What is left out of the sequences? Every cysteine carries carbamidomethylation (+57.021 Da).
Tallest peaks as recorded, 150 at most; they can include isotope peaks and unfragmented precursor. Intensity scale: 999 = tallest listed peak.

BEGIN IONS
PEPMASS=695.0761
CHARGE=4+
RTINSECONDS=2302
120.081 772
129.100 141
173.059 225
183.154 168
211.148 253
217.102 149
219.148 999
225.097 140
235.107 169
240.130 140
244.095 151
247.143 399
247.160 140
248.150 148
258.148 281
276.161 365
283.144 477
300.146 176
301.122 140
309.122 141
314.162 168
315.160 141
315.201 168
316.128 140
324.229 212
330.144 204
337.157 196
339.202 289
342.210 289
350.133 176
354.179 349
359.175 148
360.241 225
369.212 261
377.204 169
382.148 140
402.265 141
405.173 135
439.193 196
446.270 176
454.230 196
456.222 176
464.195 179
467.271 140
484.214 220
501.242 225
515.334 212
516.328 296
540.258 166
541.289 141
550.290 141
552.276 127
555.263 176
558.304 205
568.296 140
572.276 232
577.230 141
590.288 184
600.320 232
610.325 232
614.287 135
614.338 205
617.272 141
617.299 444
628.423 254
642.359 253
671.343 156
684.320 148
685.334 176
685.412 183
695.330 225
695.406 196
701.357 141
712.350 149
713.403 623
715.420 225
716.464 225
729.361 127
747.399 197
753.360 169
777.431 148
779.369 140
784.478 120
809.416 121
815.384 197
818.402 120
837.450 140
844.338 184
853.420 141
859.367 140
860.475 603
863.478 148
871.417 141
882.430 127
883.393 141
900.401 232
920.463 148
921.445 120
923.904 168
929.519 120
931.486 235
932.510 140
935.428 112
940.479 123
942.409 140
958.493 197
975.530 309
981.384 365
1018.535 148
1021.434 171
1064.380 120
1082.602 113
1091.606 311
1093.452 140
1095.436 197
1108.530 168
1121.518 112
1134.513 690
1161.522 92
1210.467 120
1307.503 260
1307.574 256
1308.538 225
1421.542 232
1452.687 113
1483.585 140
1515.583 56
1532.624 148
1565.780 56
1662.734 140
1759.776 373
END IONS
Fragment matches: y2 (276.161), y3 (377.204), y6 (844.338), y7 (981.384), y8 (1095.436), y9 (1210.467), y10 (1307.503), y11 (1421.542), y13 (1662.734), y14 (1759.776), y15 2+ (923.904), b2 (247.143), b6 (642.359), b7 (713.403), b8 (860.475), b9 (931.486), b10 (1018.535), y2-H2O (258.148), b18-H2O 2+ (958.493), b23-NH3 2+ (1307.574), a2 (219.148), int. PLQ (339.202), int. PANA (354.179), int. ASPL (369.212), imm(F) (120.081)
Shortlist:
  FVLPANAFASPLQNPDNHCFCTEK: firm, 99%
Modified residues: only the fixed ones | Chemical formula: C123H181N33O37S2 | Share of listed intensity explained: 30% | Protein: Platelet glycoprotein 4 (Cd36, Q08857) | Position in protein: 293-316 | Species: Mus musculus | Order taken from the database: F1-V2, L3-N6, L12-Q13, C19-C21, E23-K24

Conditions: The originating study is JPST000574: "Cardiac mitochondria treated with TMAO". In terms of species, the sample is from Mus musculus. Sample details: run type: fraction series; material: cardiac mitochondria; extract: SDS-PAGE in-gel tryptic digest. Digested with trypsin. Instrument for these spectra: TripleTOF 5600.